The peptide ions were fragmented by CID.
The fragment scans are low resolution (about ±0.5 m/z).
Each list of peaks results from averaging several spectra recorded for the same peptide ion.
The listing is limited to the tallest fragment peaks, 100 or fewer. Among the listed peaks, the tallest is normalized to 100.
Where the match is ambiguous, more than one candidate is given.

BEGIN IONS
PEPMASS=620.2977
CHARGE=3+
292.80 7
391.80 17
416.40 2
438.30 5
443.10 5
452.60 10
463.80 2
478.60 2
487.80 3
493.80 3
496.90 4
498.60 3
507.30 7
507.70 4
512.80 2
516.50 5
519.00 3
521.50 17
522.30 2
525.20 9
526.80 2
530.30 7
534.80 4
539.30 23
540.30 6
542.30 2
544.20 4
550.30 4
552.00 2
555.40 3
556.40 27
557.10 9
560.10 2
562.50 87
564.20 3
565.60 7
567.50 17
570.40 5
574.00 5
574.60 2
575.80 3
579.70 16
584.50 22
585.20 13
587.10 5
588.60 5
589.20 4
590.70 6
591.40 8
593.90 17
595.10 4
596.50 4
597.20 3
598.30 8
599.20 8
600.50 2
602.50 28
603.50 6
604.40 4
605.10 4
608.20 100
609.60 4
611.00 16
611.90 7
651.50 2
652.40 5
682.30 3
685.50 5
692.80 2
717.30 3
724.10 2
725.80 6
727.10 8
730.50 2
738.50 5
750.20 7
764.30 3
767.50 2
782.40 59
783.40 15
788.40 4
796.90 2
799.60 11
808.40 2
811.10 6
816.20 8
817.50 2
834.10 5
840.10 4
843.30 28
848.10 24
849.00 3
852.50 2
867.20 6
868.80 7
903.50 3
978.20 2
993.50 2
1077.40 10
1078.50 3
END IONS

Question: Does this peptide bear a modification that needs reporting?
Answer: Yes, the peptide is modified: oxidation on M4 and oxidation on M5.

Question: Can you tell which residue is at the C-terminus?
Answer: R (arginine).

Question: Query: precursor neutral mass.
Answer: 1857.871 Da, the result of (m/z minus 1.00728) times 3.

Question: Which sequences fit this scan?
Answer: SSSM[Oxidation]M[Oxidation]SSHPIPTPAIQR
Est. probability: 99%

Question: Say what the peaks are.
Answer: 416.40 = y3 | 584.50 = y5 | 685.50 = y6 | 782.40 = y7 | 391.80 = y7++ | 799.60 = y14++ | 562.50 = y15+++ | 1077.40 = b10 | 539.30 = b10++ | 567.50 = y5-NH3 | 843.30 = y15++ or b16++ | 783.40 = y7 iso1 | 1078.50 = b10 iso1

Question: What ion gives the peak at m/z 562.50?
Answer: Assignment for m/z 562.50: y15+++, i.e. the last 15 residues (SMMSSHPIPTPAIQR), charge 3+.